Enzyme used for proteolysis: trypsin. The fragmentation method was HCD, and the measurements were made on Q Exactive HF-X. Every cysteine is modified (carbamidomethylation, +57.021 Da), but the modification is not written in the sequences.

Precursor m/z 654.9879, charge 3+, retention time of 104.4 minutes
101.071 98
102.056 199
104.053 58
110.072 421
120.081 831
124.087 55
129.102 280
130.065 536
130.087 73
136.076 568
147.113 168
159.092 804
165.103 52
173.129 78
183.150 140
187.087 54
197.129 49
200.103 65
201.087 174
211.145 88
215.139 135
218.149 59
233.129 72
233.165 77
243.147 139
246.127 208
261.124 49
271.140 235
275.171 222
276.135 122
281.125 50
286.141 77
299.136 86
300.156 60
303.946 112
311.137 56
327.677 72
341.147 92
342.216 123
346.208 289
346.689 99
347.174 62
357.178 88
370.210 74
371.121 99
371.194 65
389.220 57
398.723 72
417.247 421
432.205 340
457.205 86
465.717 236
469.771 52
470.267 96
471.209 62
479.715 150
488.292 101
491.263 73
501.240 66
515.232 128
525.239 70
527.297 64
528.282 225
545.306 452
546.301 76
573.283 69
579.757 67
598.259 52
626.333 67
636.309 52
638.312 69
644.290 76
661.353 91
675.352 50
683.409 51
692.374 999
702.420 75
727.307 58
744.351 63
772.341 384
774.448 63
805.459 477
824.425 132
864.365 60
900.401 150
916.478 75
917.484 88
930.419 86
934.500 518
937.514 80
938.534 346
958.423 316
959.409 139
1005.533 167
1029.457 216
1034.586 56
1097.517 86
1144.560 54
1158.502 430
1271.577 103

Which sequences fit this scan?
FFHPDQWAELFQAAGAK, 0.99

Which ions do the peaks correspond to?
mz,ion
147.113,y1
218.149,y2
275.171,y3
346.208,y4
417.247,y5
545.306,y6
692.374,y7
346.689,y7^2+
805.459,y8
934.500,y9
1005.533,y10
432.205,b3
644.290,b5
772.341,b6
958.423,b7
479.715,b7^2+
1029.457,b8
515.232,b8^2+
1158.502,b9
579.757,b9^2+
1271.577,b10
129.102,y1-18
130.087,y1-17
528.282,y6-17
675.352,y7-17
917.484,y9-17
744.351,a6
200.103,internal-QA
201.087,internal-AE
271.140,internal-QAA
276.135,internal-FQ
341.147,internal-PDQ
347.174,internal-FQA
389.220,internal-LFQ
598.259,internal-PDQWA
727.307,internal-PDQWAE
101.071,immonium Q
102.056,immonium E
110.072,immonium H
120.081,immonium F
159.092,immonium W

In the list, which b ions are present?
b3, b5, b6, b7, b8, b9 and b10.